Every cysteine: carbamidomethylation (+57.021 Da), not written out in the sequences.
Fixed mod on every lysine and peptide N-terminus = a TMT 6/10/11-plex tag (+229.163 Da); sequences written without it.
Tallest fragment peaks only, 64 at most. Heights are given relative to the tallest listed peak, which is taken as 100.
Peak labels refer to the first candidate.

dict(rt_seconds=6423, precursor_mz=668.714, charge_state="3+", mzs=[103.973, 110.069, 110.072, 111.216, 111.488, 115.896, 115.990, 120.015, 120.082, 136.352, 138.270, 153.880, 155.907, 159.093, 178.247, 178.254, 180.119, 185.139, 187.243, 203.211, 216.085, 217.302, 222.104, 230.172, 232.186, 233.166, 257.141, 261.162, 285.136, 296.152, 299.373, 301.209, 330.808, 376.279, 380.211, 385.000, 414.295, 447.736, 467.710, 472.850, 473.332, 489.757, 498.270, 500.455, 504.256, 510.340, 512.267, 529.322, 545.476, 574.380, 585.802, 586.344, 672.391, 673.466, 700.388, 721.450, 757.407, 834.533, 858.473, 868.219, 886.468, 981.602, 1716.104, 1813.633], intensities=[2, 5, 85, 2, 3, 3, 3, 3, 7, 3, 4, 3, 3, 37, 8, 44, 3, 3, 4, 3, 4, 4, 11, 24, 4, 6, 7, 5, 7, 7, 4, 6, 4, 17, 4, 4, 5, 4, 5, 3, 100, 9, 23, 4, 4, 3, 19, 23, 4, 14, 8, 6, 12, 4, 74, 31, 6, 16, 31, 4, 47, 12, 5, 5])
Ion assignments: {"110.072": "immonium H", "120.082": "immonium F", "159.093": "immonium W", "230.172": "cleaved tag", "233.166": "int. FI-CO", "257.141": "int. HF-CO", "261.162": "int. FI", "285.136": "int. HF", "301.209": "b(1)", "376.279": "y(1)", "414.295": "b(2)", "473.332": "y(2)", "512.267": "b(7)²⁺", "529.322": "b(3)", "574.380": "y(3)", "585.802": "b(8)²⁺", "586.344": "b(4)", "672.391": "a(5)", "700.388": "b(5)", "721.450": "y(4)", "834.533": "y(5)", "858.473": "a(6)", "886.468": "b(6)", "981.602": "y(6)"}
Candidate: ALDGNWHFIFTPK
Certainty: 99%
PTMs: only the fixed ones; Chemical formula: C91[13C]8H144N20[15N]2O22; Calculated mass: 2003.1035 Da; Share of listed intensity explained: 73%; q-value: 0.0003; Measured neutral mass: 2003.120 Da; Specificity: one end was not made by the enzyme

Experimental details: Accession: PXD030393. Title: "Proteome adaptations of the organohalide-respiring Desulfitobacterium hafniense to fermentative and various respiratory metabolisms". Origin (species): Desulfitobacterium hafniense DCB-2. Sample details: strain: DCB-2; material: cells; extract: OFF-Gel peptide fraction; fraction: 09. The proteins had been digested by trypsin. Measured on Orbitrap Fusion Lumos (HCD).